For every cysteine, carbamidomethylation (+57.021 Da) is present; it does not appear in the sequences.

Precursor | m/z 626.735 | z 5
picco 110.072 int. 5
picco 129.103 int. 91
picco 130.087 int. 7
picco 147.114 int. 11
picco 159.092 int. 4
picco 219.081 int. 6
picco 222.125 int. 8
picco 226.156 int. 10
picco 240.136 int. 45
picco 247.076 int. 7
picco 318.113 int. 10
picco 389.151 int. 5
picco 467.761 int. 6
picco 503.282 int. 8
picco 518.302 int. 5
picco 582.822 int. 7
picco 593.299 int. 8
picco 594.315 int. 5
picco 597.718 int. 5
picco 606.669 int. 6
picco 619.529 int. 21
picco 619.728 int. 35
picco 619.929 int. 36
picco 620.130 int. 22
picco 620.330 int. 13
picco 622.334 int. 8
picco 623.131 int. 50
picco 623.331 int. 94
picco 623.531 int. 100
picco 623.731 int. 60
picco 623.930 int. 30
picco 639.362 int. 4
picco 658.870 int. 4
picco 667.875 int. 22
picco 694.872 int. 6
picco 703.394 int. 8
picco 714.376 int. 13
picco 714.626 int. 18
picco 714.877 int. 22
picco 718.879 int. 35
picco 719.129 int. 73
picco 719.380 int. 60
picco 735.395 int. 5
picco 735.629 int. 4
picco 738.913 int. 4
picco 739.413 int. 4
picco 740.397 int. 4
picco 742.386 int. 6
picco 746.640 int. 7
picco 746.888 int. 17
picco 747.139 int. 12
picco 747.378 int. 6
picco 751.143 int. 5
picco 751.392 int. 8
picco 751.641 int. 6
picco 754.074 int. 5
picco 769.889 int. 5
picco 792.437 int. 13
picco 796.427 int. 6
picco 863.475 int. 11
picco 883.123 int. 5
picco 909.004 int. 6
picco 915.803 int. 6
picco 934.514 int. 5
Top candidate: EKPKEEEWEKPKDAAGLECKPRPLHK, probability 0.90
Modified residues: only the fixed ones | Molecular formula: C138H221N39O42S | Monoisotopic mass: 3128.6077 Da | Explained intensity: 51% | Bonds covered: 11 of 25 | Neutral mass: 3128.639 Da | Order taken from the database: E1-K4, W8-K10, P11-K12, C19-H25
Peak labels:
* 110.072 = H immonium
* 129.103 = y1-18
* 130.087 = y1-17
* 147.114 = y1
* 159.092 = W immonium
* 240.136 = b2-18
* 518.302 = y8^2
* 582.822 = y9^2
* 623.131 = parent-18^5
* 623.331 = parent-17^5
* 623.531 = parent-17^5 iso1
* 623.731 = parent-17^5 iso2
* 623.930 = parent-17^5 iso3
* 639.362 = y10^2
* 658.870 = y11-18^2
* 667.875 = y11^2
* 703.394 = y12^2
* 738.913 = y13^2
* 739.413 = y13^2 iso1
* 754.074 = y19^3
* 796.427 = y14^2
* 883.123 = y22^3
* 909.004 = y16^2

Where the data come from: The sample originates from Homo sapiens. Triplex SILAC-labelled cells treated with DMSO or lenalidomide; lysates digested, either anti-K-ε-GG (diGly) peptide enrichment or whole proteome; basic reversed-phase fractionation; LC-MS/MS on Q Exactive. Sample details: extract: whole proteome; method: triplex SILAC (light/medium/heavy), basic reversed-phase fractionation, Q Exactive; silac mix: light DMSO, medium lenalidomide 1 uM, heavy lenalidomide 10 uM; fraction: 17. Protein cleavage by trypsin. Fragmented using HCD.